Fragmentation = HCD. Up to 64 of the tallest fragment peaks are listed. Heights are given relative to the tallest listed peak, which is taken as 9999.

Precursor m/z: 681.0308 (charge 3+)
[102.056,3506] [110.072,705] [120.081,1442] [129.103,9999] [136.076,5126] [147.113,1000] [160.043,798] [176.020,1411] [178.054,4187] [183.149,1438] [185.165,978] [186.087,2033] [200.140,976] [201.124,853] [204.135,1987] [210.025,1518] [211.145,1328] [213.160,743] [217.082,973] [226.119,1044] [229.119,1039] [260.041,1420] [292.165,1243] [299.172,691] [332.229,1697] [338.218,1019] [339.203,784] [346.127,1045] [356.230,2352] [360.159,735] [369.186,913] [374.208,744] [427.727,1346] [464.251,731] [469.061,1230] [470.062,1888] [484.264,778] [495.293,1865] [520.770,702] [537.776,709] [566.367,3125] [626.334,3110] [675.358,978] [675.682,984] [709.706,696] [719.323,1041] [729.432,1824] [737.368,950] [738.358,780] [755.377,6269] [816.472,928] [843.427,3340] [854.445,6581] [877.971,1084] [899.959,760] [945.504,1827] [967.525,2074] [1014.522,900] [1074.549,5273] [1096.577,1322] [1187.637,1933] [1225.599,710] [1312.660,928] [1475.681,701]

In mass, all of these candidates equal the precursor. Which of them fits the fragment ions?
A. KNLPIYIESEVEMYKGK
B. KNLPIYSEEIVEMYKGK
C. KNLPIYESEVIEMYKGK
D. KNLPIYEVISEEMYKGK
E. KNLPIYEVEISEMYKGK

The answer is KNLPIYSEEIVEMYKGK, option B. Tally of matched b and y ions: 17 for A, 24 for B, 20 for C, 14 for D and 14 for E.

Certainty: 99%
Labelled peaks: Imm-E = 102.056, y1-18 = 129.103, Imm-Y = 136.076, y1 = 147.113, internal LP-28 = 183.149, internal IV-28 = 185.165, internal VE-28 = 201.124, y2 = 204.135, internal LP = 211.145, internal IV = 213.160, internal SE = 217.082, b2-17 = 226.119, internal VE = 229.119, internal YK = 292.165, y3 = 332.229, b3-18 = 338.218, b3-17 = 339.203, internal SEE = 346.127, b3 = 356.230, internal VEM = 360.159, y6-18^2 = 369.186, internal PIY = 374.208, y7^2 = 427.727, b8-18^2 = 464.251, y8^2 = 484.264, y4 = 495.293, b9^2 = 537.776, b5 = 566.367, y5 = 626.334, prec-17^3 = 675.358, internal PIYSEE = 719.323, b6 = 729.432, y6-18 = 737.368, y12^2 = 738.358, y6 = 755.377, b7 = 816.472, y14^2 = 843.427, y7 = 854.445, y15^2 = 899.959, b8 = 945.504, y8 = 967.525, b9 = 1074.549, y9 = 1096.577, b10 = 1187.637, y10 = 1225.599, y11 = 1312.660